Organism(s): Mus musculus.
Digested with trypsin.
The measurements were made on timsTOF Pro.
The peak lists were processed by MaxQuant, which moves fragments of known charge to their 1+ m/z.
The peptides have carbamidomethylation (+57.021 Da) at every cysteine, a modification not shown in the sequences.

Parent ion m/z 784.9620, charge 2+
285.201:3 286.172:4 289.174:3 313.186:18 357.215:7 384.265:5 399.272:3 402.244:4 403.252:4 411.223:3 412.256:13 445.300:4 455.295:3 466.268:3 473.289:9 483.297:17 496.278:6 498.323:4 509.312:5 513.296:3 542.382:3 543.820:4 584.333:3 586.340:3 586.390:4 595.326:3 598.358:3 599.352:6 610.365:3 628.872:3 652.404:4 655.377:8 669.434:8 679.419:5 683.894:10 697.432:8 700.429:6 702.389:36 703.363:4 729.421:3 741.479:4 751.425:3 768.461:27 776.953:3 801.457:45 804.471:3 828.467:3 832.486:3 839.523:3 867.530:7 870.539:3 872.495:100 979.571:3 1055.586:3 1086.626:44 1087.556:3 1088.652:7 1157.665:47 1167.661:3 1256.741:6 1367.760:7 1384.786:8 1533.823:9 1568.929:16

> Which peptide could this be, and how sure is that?
LAQVAK[+86.0368]AVTQALNR (prob. 90%)

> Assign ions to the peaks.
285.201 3 n/a
286.172 4 n/a
289.174 3 n/a
313.186 18 b_3
357.215 7 int(AK[+86.0368]A)
384.265 5 n/a
399.272 3 n/a
402.244 4 y_3
403.252 4 n/a
411.223 3 n/a
412.256 13 b_4
445.300 4 n/a
455.295 3 a_5
466.268 3 b_5-NH3
473.289 9 y_4
483.297 17 b_5
496.278 6 n/a
498.323 4 n/a
509.312 5 n/a
513.296 3 n/a
542.382 3 n/a
543.820 4 y_9 2+
584.333 3 b_11 2+
586.340 3 n/a
586.390 4 n/a
595.326 3 n/a
598.358 3 n/a
599.352 6 n/a
610.365 3 n/a
628.872 3 y_11 2+
652.404 4 n/a
655.377 8 n/a
669.434 8 a_6
679.419 5 b_6-H2O
683.894 10 y_12-H2O 2+
697.432 8 b_6
700.429 6 n/a
702.389 36 y_6
703.363 4 n/a
729.421 3 n/a
741.479 4 n/a
751.425 3 b_7-NH3
768.461 27 b_7
776.953 3 n/a
801.457 45 y_7
804.471 3 n/a
828.467 3 n/a
832.486 3 n/a
839.523 3 n/a
867.530 7 b_8
870.539 3 n/a
872.495 100 y_8
979.571 3 n/a
1055.586 3 n/a
1086.626 44 y_9
1087.556 3 n/a
1088.652 7 n/a
1157.665 47 y_10
1167.661 3 b_11
1256.741 6 y_11
1367.760 7 y_12-NH3
1384.786 8 y_12
1533.823 9 n/a
1568.929 16 n/a

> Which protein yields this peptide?
Talin-1 (Tln1, P26039), residues 1185 to 1198.

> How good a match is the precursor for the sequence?
The m/z calculates to 784.9596, so the error is +3.1 ppm.

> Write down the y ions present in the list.
y3, y4, y6, y7, y8, y9, y10, y11 and y12.

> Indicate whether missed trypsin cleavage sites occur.
Missed cleavages: none.